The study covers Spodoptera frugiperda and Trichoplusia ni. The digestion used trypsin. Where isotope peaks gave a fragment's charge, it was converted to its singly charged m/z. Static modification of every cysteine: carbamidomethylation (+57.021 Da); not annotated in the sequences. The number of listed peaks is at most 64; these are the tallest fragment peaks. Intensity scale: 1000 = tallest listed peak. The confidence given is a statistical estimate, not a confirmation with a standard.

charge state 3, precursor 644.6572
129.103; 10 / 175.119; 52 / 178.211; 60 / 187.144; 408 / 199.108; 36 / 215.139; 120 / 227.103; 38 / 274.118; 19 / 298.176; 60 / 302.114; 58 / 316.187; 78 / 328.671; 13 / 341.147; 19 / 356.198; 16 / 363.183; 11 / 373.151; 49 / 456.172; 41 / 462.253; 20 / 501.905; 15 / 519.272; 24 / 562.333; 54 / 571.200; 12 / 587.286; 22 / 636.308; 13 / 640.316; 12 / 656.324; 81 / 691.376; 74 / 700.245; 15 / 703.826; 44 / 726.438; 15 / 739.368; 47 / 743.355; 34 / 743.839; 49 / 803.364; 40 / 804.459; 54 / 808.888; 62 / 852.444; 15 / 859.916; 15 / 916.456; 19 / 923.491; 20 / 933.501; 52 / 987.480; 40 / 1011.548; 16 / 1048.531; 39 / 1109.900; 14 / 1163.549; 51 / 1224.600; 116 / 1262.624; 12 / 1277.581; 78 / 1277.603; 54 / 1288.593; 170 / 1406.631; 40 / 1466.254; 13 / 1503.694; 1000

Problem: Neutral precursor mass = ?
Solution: The neutral mass is 1930.950 Da, from (m/z − 1.00728) × 3.

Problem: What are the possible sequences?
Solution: TITLPENDDELEGTTKR
Match probability: 99%

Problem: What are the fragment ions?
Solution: 175.119 [y(1)], 187.144 [a(2)], 199.108 [int PE-CO], 215.139 [b(2)], 227.103 [int PE], 298.176 [b(3)-H2O], 316.187 [b(3)], 341.147 [int PEN], 456.172 [int PEND], 562.333 [y(5)], 571.200 [int PENDD], 691.376 [y(6)], 700.245 [int PENDDE], 703.826 [y(12)^2+], 743.355 [y(13)-H2O^2+], 743.839 [y(13)-NH3^2+], 804.459 [y(7)], 808.888 [y(14)^2+], 933.501 [y(8)], 1048.531 [y(9)], 1163.549 [y(10)], 1277.603 [y(11)], 1406.631 [y(12)], 1503.694 [y(13)]

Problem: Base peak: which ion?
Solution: The signal at m/z 1503.694 is annotated y(13): the last 13 residues (PENDDELEGTTKR), charge 1+.

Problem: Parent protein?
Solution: DNA-directed RNA polymerase subunit beta (LOC118273727, A0A2H1WJP6, Spodoptera frugiperda), residues 871 to 887 (not unique: other genes encoding it, 1).

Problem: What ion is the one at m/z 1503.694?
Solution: The ion observed at m/z 1503.694 is y(13). It represents the last 13 residues (PENDDELEGTTKR), charge 1+.